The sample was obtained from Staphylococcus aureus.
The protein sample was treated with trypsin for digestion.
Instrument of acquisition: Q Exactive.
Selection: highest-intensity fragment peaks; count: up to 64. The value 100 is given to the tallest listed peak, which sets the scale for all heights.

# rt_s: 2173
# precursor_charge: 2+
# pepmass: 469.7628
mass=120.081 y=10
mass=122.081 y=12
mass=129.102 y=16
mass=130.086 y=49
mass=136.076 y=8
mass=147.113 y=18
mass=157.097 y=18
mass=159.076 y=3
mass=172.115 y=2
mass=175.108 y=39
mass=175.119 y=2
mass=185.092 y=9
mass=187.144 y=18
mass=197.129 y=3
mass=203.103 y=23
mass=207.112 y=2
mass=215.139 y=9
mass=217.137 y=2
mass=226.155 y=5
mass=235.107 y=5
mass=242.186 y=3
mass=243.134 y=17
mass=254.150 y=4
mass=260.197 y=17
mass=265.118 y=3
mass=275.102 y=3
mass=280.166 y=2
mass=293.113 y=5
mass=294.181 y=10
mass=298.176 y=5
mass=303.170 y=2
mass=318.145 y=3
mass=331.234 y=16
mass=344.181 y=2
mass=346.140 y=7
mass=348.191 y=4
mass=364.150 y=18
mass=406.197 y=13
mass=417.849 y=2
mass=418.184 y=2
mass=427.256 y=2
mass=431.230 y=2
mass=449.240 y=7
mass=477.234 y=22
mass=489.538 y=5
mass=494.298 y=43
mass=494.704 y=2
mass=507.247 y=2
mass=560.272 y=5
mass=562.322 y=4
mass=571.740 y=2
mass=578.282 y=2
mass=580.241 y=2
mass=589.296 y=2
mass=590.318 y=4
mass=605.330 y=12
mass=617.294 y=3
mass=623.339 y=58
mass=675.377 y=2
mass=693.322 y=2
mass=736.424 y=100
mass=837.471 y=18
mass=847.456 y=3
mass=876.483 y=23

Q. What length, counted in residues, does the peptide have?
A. It contains 8 residues.

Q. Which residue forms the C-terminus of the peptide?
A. It is lysine (K).

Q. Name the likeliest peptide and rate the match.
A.
#1 TTIEYALK (99%)

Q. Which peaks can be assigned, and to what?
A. y6 736.42 | y5 623.34 | y1-NH3 130.09 | y4 494.30 | a2 175.11 | b2 203.10 | int IEYA 477.23 | int EYA 364.15 | int TI-CO 187.14 | y7 837.47 | y1 147.11 | y2 260.20 | int IE 243.13 | y1-H2O 129.10 | y3 331.23 | int IEY 406.20 | y5-H2O 605.33 | int TI 215.14 | b2-H2O 185.09 | Imm-Y 136.08 | int EYA-H2O 346.14 | int YA 235.11 | int EY 293.11 | b3-H2O 298.18 | int YAL 348.19 | int EY-H2O 275.10 | int EY-CO 265.12 | int TI-H2O 197.13 | y2-H2O 242.19 | int YA-CO 207.11 | int TIE 344.18 | y5-H2O++ 303.17 | int TIEY 507.25

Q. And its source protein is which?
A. UTP--glucose-1-phosphate uridylyltransferase (gtaB, Q99RD4), residues 264 to 271.